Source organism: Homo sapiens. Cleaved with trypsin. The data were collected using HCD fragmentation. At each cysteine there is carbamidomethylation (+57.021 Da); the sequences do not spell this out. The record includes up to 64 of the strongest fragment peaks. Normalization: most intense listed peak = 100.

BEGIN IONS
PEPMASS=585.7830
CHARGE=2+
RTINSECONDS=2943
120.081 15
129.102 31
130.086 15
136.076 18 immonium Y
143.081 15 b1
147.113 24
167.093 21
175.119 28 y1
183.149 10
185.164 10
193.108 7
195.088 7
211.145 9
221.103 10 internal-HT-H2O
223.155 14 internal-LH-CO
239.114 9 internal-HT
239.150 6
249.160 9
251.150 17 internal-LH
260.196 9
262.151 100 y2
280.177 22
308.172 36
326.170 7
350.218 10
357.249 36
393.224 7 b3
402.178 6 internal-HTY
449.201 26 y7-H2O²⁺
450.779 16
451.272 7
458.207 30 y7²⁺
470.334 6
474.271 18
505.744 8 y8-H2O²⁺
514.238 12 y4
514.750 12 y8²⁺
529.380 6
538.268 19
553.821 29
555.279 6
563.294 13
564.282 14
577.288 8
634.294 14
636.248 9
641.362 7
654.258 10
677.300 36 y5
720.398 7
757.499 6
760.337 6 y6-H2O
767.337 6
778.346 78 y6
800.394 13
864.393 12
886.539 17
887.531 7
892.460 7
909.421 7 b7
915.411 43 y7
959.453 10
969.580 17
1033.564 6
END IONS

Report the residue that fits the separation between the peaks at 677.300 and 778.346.
Here the gap is 101.046, a match for threonine (T) with its residue mass of 101.048.

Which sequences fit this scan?
(+43.01)-VLHTYHDSR
Confidence: 99%
Alternative assignments: none found